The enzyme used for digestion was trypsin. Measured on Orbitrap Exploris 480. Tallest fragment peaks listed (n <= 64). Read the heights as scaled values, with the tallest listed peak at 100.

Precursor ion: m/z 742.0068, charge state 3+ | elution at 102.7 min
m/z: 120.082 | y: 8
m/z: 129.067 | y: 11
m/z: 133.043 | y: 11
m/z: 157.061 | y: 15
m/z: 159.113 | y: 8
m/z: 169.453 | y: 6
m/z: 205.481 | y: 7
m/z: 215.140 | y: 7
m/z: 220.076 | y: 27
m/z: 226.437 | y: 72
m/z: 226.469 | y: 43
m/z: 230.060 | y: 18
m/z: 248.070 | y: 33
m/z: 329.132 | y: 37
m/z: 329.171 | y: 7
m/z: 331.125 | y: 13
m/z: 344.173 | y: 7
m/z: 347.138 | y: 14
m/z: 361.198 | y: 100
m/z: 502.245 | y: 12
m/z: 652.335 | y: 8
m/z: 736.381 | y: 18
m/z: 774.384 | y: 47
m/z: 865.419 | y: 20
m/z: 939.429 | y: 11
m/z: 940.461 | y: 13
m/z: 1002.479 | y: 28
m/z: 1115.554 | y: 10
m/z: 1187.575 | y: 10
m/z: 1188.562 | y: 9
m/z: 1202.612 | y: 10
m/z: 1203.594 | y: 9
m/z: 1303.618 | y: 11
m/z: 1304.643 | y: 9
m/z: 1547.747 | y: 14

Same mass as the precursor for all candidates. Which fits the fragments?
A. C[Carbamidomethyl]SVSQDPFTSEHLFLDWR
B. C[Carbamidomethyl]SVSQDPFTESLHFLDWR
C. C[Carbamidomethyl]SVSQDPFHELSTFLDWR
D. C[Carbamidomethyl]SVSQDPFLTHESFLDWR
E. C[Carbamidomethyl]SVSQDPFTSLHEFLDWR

Candidate E, C[Carbamidomethyl]SVSQDPFTSLHEFLDWR. Matched b and y ion counts: 11 for A, 10 for B, 9 for C, 9 for D and 13 for E.

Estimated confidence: confident, 99%
Fragment annotation:
120.082,F immonium
133.043,a1+
220.076,a2+
230.060,b2-H2O+
248.070,b2+
329.132,b3-H2O+
331.125,internal-SQD
344.173,y2-NH3+
347.138,b3+
361.198,y2+
652.335,y10++
736.381,y5+
774.384,y12++
865.419,y6+
939.429,y15++
1002.479,y7+
1115.554,y8+
1202.612,y9+
1303.618,y10+
1547.747,y12+